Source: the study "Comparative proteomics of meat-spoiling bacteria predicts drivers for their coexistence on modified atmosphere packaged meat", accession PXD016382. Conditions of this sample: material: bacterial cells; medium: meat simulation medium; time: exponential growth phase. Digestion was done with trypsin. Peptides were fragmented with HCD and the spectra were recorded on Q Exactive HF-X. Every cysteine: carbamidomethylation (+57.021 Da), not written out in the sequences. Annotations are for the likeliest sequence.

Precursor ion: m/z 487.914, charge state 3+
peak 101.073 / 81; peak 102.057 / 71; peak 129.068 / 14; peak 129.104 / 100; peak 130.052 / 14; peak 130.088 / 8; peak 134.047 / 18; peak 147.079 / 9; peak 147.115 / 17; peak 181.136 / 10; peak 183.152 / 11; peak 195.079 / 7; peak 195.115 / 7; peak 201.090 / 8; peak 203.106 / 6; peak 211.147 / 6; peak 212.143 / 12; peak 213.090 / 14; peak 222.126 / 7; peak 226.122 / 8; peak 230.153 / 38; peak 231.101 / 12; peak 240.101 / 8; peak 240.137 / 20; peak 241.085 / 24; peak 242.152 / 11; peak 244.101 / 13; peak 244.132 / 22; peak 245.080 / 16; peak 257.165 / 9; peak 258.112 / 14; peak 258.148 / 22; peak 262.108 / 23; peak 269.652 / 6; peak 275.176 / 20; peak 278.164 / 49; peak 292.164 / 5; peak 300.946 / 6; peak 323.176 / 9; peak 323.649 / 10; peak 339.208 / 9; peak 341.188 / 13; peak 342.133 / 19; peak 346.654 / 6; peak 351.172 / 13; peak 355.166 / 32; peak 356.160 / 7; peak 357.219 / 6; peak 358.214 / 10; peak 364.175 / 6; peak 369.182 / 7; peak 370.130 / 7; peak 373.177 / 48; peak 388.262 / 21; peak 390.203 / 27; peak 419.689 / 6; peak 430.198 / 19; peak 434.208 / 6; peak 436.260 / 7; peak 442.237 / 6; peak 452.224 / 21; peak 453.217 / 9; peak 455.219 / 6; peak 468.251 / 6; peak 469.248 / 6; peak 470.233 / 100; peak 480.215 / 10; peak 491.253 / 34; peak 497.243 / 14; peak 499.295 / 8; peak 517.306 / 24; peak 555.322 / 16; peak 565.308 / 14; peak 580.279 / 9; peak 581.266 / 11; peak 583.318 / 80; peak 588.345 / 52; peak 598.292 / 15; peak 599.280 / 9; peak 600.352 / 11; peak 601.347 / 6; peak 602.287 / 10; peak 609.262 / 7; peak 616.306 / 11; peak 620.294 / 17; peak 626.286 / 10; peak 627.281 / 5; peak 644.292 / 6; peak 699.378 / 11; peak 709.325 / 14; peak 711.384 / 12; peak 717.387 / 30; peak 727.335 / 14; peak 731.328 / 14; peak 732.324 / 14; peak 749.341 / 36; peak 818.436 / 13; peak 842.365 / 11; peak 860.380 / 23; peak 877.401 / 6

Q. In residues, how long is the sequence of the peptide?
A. 12 amino acid residues.

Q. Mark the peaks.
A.
  147.115 y1
  275.176 y2
  388.262 y3
  517.306 y4
  588.345 y5
  717.387 y6
  818.436 y7
  258.148 b2
  644.292 b5
  373.177 b6++
  129.104 y1-H2O
  130.088 y1-NH3
  257.165 y2-H2O
  499.295 y4-H2O
  699.378 y6-H2O
  240.137 b2-H2O
  369.182 b3-H2O
  497.243 b4-H2O
  626.286 b5-H2O
  727.335 b6-H2O
  364.175 b6-H2O++
  102.057 a1
  230.153 a2
  616.306 a5
  442.237 internal AEIQ
  101.073 immonium Q

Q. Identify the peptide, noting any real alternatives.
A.
* EKEQETEAEIQK [very strong]
Probable second peptide in the scan: KDEPIQEETKQD (3+, m/z 487.24): y1 134.047, b2 244.132, y2 262.108, y3 390.203, b4 470.233, y4 491.253, b5 583.318, y5 620.294, y6 749.341, y7 877.401